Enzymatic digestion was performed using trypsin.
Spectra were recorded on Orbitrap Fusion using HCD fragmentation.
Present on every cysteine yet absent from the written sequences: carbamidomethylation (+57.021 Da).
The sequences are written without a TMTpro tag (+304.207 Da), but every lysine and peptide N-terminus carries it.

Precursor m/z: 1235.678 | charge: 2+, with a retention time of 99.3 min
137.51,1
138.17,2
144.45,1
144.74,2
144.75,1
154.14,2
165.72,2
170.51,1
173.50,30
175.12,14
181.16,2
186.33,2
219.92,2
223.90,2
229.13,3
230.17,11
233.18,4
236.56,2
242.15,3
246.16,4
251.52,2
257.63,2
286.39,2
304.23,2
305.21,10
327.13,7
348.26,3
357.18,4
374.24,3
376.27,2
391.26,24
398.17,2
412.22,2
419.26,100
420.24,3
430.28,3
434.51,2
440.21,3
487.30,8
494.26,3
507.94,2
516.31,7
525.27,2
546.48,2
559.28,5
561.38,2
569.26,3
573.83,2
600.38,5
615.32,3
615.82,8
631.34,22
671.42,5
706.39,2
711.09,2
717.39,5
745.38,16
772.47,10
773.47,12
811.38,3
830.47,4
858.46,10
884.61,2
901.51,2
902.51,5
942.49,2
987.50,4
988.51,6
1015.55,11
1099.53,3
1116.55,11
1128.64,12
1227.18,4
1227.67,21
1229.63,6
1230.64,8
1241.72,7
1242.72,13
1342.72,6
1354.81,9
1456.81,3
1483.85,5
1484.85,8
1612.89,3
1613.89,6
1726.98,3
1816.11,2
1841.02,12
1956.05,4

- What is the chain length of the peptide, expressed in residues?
  A total of 20 residues.

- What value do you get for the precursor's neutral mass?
  Evaluating 2 × (m/z − 1.00728) gives 2469.341 Da.

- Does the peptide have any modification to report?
  None.

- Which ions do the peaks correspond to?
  {"175.12": "y1", "229.13": "y2-NH3", "242.15": "internal-ALG", "246.16": "y2", "305.21": "tag ion", "327.13": "internal-PDN", "357.18": "internal-NLE", "391.26": "a1", "419.26": "b1", "430.28": "y4", "440.21": "internal-PDNL", "487.30": "y5", "516.31": "b2", "569.26": "internal-PDNLE", "600.38": "y6", "631.34": "b3", "671.42": "y7", "717.39": "a4", "745.38": "b4", "772.47": "y8", "830.47": "a5", "858.46": "b5", "901.51": "y9", "987.50": "b6", "1015.55": "y10", "1099.53": "b7-NH3", "1116.55": "b7", "1128.64": "y11", "1229.63": "b8", "1230.64": "b8 13C", "1241.72": "y12", "1342.72": "b9", "1354.81": "y13", "1483.85": "y14", "1484.85": "y14 13C", "1612.89": "y15"}

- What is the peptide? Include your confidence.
  NPDNLEELLLNETALGALAR [99%]

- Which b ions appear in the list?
  b1, b2, b3, b4, b5, b6, b7, b8 and b9.

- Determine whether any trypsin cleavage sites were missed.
  No.

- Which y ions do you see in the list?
  y1, y2, y4, y5, y6, y7, y8, y9, y10, y11, y12, y13, y14 and y15.